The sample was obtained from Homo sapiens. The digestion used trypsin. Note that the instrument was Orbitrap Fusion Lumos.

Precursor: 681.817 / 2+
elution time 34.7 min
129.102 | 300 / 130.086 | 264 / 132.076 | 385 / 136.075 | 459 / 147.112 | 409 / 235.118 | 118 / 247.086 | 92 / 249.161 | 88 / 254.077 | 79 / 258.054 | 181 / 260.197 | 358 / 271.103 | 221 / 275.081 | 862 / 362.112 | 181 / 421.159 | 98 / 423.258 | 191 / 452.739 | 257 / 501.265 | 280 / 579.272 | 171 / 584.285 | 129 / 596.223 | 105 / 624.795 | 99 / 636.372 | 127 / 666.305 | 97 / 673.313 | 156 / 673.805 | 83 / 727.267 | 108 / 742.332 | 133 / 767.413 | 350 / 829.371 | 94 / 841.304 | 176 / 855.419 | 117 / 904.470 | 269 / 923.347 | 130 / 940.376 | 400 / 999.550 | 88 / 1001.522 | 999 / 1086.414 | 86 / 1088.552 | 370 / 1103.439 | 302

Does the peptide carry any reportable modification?
Yes, the peptide is modified: carbamidomethylation on C2.

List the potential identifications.
NC(cam)SPHMNVYLK - almost certain

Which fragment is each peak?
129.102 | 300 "y(1)-H2O" / 130.086 | 264 "y(1)-NH3" / 132.076 | 385 "?" / 136.075 | 459 "imm. Y" / 147.112 | 409 "y(1)" / 235.118 | 118 "int(PH)" / 247.086 | 92 "a(2)" / 249.161 | 88 "?" / 254.077 | 79 "?" / 258.054 | 181 "b(2)-NH3" / 260.197 | 358 "y(2)" / 271.103 | 221 "?" / 275.081 | 862 "b(2)" / 362.112 | 181 "b(3)" / 421.159 | 98 "b(7)++" / 423.258 | 191 "y(3)" / 452.739 | 257 "y(7)++" / 501.265 | 280 "y(8)++" / 579.272 | 171 "int(PHMNV)" / 584.285 | 129 "?" / 596.223 | 105 "b(5)" / 624.795 | 99 "y(10)++" / 636.372 | 127 "y(5)" / 666.305 | 97 "?" / 673.313 | 156 "?" / 673.805 | 83 "?" / 727.267 | 108 "b(6)" / 742.332 | 133 "int(PHMNVY)" / 767.413 | 350 "y(6)" / 829.371 | 94 "?" / 841.304 | 176 "b(7)" / 855.419 | 117 "?" / 904.470 | 269 "y(7)" / 923.347 | 130 "b(8)-NH3" / 940.376 | 400 "b(8)" / 999.550 | 88 "?" / 1001.522 | 999 "y(8)" / 1086.414 | 86 "b(9)-NH3" / 1088.552 | 370 "y(9)" / 1103.439 | 302 "b(9)"

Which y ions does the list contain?
y1, y2, y3, y5, y6, y7, y8, y9 and y10.

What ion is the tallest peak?
The peak at m/z 1001.522 is assigned to y(8), which represents the last 8 residues (PHMNVYLK), charge 1+.

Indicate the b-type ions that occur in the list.
b2, b3, b5, b6, b7, b8 and b9.